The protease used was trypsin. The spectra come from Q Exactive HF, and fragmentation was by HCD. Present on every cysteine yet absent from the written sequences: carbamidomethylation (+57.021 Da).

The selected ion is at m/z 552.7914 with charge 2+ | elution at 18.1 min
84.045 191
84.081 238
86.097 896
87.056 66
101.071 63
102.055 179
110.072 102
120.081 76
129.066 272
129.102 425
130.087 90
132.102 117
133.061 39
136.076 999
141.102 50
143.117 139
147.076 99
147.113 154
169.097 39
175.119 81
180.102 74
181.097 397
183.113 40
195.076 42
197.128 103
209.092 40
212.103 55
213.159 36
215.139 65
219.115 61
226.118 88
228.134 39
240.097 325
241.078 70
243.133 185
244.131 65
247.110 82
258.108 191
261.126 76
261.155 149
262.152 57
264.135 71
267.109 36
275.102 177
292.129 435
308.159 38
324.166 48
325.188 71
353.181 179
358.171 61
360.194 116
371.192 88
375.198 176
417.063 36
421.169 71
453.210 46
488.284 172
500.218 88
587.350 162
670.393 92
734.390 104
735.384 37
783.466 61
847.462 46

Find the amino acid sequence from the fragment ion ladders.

The precursor sits at m/z 552.7914 with charge 2+, so the neutral mass is 1103.568 Da.

y-ion series, C-terminus onward, starting at 19.018 (water plus a proton):
y1 147.113: +128.095 = K
y2 261.155: +114.042 = N
y3 375.198: +114.043 = N
y4 488.284: +113.086 = L/I
y5 587.350: +99.066 = V
y6 734.390: +147.040 = M(+15.99)
y7 847.462: +113.072 = L/I
Last y -> MH+ (whole peptide): 257.11 = a gap consistent with A + W, or E + Q

Beginning at a proton (1.007), read the b ions from the N-terminus:
b2 258.108: +257.101 = a gap consistent with A + W, or C(+57.02) + P, or E + Q
b3 371.192: +113.084 = L/I

These singly charged ions give only part of the sequence: <257.101>LM(ox)VLNNK. Mass does not tell L from I, so L stands for either.

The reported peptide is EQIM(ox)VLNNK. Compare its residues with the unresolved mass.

EQ weighs 257.101, for the gap of 257.101.
Calculated mass 1103.564 Da; observed 1103.568 Da.

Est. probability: 0.99
Explained peaks: imm(E-H2O) at 84.05; imm(K-NH3) at 84.08; imm(L/I) at 86.10; imm(N) at 87.06; imm(Q) at 101.07; a1 at 102.06; y1-H2O at 129.10; y1-NH3 at 130.09; y1 at 147.11; b2-H2O at 240.10; b2-NH3 at 241.08; y2-NH3 at 244.13; b2 at 258.11; y2 at 261.16; b3-H2O at 353.18; y3-NH3 at 358.17; IM(ox)V internal at 360.19; b3 at 371.19; y3 at 375.20; y4 at 488.28; b4-H2O at 500.22; y5 at 587.35; y6 at 734.39; y7-CH4SO at 783.47; y7 at 847.46